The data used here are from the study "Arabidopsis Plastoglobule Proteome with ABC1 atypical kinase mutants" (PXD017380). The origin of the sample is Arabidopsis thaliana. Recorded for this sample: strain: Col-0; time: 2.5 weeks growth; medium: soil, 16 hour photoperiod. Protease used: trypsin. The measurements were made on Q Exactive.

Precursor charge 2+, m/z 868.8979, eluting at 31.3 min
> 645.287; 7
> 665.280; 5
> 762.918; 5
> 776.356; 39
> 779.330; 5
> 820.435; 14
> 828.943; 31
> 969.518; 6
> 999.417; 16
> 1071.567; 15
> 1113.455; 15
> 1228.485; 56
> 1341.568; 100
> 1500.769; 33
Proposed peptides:
1. NAPILDNGYNEEEMK (0.99)
Modified residues: none
Elemental formula: C73H113N19O28S
Theoretical neutral mass: 1735.7723 Da
Precursor mass error: +5.1 ppm
Bond coverage: 7 of 14
Specificity: one end was not made by the enzyme
Order not fixed by the main ion series: N1-A2, P3-I4, G8-Y9, E11-K15
Fragment assignments: 665.28 = y5; 779.33 = y6; 999.42 = y8; 1113.46 = y9; 1228.49 = y10; 1341.57 = y11; 776.36 = y13++